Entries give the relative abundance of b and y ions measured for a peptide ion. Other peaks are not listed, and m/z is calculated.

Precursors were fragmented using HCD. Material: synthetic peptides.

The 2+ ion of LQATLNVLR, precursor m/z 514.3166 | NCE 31
175.119 20 y1
242.150 45 b2
288.203 5 y2
307.703 1 y5++
313.187 7 b3
387.271 4 y3
414.235 3 b4
457.775 1 y8++
501.314 15 y4
527.319 1 b5
614.398 11 y5
715.446 30 y6
740.430 1 b7
786.483 100 y7
914.542 6 y8

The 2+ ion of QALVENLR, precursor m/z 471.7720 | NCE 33
175.119 39 y1
288.203 10 y2
313.187 43 b3
315.682 2 y5++
402.246 36 y3
412.255 2 b4
531.289 100 y4
630.357 45 y5

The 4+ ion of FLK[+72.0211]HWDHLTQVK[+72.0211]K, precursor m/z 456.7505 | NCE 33
147.113 54 y1
261.160 44 b2
338.205 6 y5++
347.229 100 y2
446.297 36 y3
455.242 9 y10+++
461.276 11 b3
518.754 35 b7++
521.947 9 y11+++
574.356 26 y4
613.830 12 y9++
675.404 45 y5
682.359 20 y10++
899.441 15 b6
1036.500 14 b7

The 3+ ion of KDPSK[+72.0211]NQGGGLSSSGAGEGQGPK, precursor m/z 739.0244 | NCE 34
147.113 23 y1
244.129 18 b2
244.166 23 y2
301.187 27 y3
341.182 4 b3
428.214 5 b4
429.246 8 y4
444.215 3 y10++
464.230 5 b8++
486.267 34 y5
521.252 8 b10++
577.794 4 b11++
615.310 13 y6
621.310 8 b12++
628.330 13 b5
644.810 4 y15++
672.331 72 y7
673.321 24 y16++
742.373 5 b6
743.368 38 y8
800.390 100 y9
865.403 7 b18++
870.432 10 b7
887.422 58 y10
927.453 5 b8
974.454 75 y11
984.474 11 b9
986.454 4 b21++
986.472 4 y21++
1041.496 63 b10
1061.486 71 y12
1154.580 26 b11
1328.644 4 b13
1345.634 5 y16

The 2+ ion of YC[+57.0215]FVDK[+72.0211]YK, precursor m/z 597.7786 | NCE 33
147.113 10 y1
310.176 20 y2
436.232 1 y6++
510.292 26 y3
625.319 48 y4
724.388 46 y5
871.456 100 y6

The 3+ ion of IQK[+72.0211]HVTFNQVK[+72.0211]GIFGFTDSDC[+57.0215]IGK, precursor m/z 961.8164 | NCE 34
147.113 36 y1
204.134 51 y2
242.150 23 b2
317.218 20 y3
442.266 27 b3
520.780 32 b8++
579.325 33 b4
584.809 100 b9++
634.343 18 b10++
678.393 71 b5
708.827 19 y13++
762.912 17 b12++
779.441 44 b6
895.383 7 y8
926.509 36 b7
1040.552 52 b8
1099.472 57 y10
1168.611 86 b9
1267.679 99 b10
1416.646 25 y13
1467.795 12 b11
1524.817 22 b12
1637.901 11 b13

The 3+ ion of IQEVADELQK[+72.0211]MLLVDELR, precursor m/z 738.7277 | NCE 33
175.119 21 y1
242.150 42 b2
288.203 30 y2
316.174 2 y5++
371.193 28 b3
417.246 35 y3
470.261 11 b4
532.273 50 y4
541.298 7 b5
594.836 2 y9++
613.817 26 b10++
631.341 82 y5
656.325 11 b6
744.425 100 y6
785.368 27 b7
857.509 97 y7
898.452 17 b8
899.469 6 b15++
988.550 82 y8
1026.510 22 b9
1188.666 46 y9
1226.626 16 b10
1316.724 12 y10
1357.667 4 b11
1429.808 3 y11

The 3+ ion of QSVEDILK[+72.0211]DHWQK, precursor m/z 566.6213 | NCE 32
147.113 100 y1
216.098 28 b2
275.171 18 y2
299.658 4 y4++
315.166 13 b3
357.172 17 y5++
444.209 69 b4
457.230 31 y6++
461.251 36 y3
513.772 47 y7++
559.236 6 b5
570.314 24 y8++
598.310 20 y4
619.307 4 b10++
627.828 48 y9++
672.320 17 b6
692.349 47 y10++
713.337 35 y5
785.404 3 b7
913.453 69 y6
985.520 6 b8
1026.537 37 y7
1139.621 4 y8
1237.606 6 b10
1254.648 8 y9

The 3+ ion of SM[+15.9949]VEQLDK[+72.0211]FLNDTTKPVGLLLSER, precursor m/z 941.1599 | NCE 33
175.119 87 y1
235.075 77 b2
334.143 24 b3
391.194 14 y3
463.186 12 b4
617.362 12 y5
640.316 7 b10++
771.928 8 y14++
787.467 15 y7
828.470 16 y15++
902.004 13 y16++
919.946 8 b15++
983.588 100 y9
1002.062 16 y17++
1059.576 20 y18++
1116.118 18 y19++
1212.731 11 y11
1244.668 14 y21++
1542.849 10 y14

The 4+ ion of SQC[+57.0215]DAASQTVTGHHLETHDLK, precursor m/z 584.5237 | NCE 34
147.113 81 y1
216.098 100 b2
260.197 95 y2
375.224 17 y3
376.129 16 b3
491.155 18 b4
496.762 14 y8++
562.193 33 b5
565.291 14 y9++
593.802 28 y10++
613.330 17 y5
633.230 25 b6
644.326 88 y11++
693.860 60 y12++
744.384 81 y13++
851.929 30 y15++
992.516 48 y8
1287.644 13 y11

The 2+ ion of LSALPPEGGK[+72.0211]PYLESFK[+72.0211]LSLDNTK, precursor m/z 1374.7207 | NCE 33
147.113 39 y1
201.123 16 b2
248.160 9 y2
272.160 13 b3
362.203 20 y3
385.245 7 b4
477.230 13 y4
765.414 36 b8
1022.552 6 b10
1119.604 100 b11
1395.752 38 b13

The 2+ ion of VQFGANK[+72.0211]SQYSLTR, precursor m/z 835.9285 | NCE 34
175.119 29 y1
228.134 100 b2
276.167 15 y2
375.203 8 b3
389.251 9 y3
476.283 22 y4
639.346 28 y5
767.405 18 y6
854.437 77 y7
1054.553 32 y8
1168.596 46 y9
1239.633 21 y10
1296.654 60 y11
1443.723 93 y12

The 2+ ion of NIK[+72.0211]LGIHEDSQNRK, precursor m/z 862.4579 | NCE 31
147.113 48 y1
228.134 25 b2
303.214 7 y2
428.250 100 b3
489.274 2 b8++
541.334 17 b4
563.784 8 y9++
590.304 7 b10++
592.294 19 y10++
598.356 28 b5
632.347 46 y5
648.836 37 y11++
654.333 17 b11++
747.374 18 y6
748.894 48 y12++
805.436 5 y13++
848.499 8 b7
876.417 25 y7
977.541 1 b8
1013.476 38 y8
1092.568 8 b9
1126.560 13 y9
1179.600 3 b10
1183.581 66 y10
1296.666 65 y11
1496.782 16 y12